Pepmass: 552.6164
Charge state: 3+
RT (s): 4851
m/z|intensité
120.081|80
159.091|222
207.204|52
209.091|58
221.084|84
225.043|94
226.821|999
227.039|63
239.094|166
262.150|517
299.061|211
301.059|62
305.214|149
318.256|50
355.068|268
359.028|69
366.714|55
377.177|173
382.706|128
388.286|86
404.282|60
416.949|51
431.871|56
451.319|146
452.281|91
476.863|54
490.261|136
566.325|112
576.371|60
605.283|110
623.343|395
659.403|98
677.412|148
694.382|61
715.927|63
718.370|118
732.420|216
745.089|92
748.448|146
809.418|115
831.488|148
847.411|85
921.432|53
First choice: [TMTpro]-FNGWELDIN[Deamidated]SR [near certain]
Mods: a TMTpro tag on the N-terminus and deamidation on N9
Molecular formula: C68[13C]7H111N17[15N]2O23
Calculated monoisotopic mass: 1654.8276 Da
Error: -0.1 ppm
Share of listed intensity explained: 38%
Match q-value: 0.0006
Residues whose order the peaks leave open: S10-R11
Peak assignments:
120.081	Imm-F
159.091	Imm-W
262.150	y2
305.214	intact tag
377.177	y3
452.281	b1
490.261	y4
566.325	b2
605.283	y5
623.343	b3
718.370	y6
809.418	b4
847.411	y7
921.432	b5-NH3

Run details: Enzyme: trypsin. The spectra were recorded on Orbitrap Fusion Lumos.